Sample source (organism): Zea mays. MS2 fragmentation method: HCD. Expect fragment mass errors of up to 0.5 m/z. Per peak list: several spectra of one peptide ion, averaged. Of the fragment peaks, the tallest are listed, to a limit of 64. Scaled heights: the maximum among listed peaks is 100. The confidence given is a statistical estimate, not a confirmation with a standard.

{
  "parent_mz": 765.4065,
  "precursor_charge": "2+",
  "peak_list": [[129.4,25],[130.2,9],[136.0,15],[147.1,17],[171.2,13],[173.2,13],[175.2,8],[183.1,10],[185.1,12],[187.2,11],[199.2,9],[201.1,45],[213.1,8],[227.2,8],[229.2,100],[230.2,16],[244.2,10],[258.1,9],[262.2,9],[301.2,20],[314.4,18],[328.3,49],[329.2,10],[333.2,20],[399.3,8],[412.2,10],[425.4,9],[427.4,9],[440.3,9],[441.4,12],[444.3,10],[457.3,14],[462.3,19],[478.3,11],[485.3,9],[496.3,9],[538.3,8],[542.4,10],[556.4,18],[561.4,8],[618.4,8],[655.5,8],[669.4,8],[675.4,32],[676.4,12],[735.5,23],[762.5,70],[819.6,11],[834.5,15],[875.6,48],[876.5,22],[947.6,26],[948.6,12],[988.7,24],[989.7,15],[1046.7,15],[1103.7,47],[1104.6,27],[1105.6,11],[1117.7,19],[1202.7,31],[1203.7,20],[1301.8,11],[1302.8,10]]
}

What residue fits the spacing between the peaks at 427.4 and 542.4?
Observed 115.0, residue mass 115.0, matched to aspartate (D).

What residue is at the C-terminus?
Lysine, symbol K.

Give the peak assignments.
147.1 y1 +K, 333.2 y3 +GE, 462.3 y4 +E, 561.4 y5 +V, 618.4 y6 +G, 675.4 y7 +G, 762.5 y8 +S, 875.6 y9 +L, 988.7 y10 +L, 1103.7 y11 +D, 1202.7 y12 +V, 1301.8 y13 +V, 229.2 b2 +VE, 328.3 b3 +V, 427.4 b4 +V, 542.4 b5 +D, 655.5 b6 +L, 444.3 y4-H2O, 201.1 a2, 399.3 a4, 676.4 y7 M+1, 876.5 y9 M+1, 989.7 y10 M+1, 1104.6 y11 M+1, 1203.7 y12 M+1, 1302.8 y13 M+1

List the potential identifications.
1. VEVVDLLSGGVEGEK (confidence 0.99)

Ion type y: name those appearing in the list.
y1, y3, y4, y5, y6, y7, y8, y9, y10, y11, y12 and y13.

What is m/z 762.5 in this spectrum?
m/z 762.5 is identified as y8, representing the last 8 residues (SGGVEGEK), charge 1+.

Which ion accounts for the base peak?
The ion at m/z 229.2 is b2, corresponding to the first 2 residues (VE), charge 1+.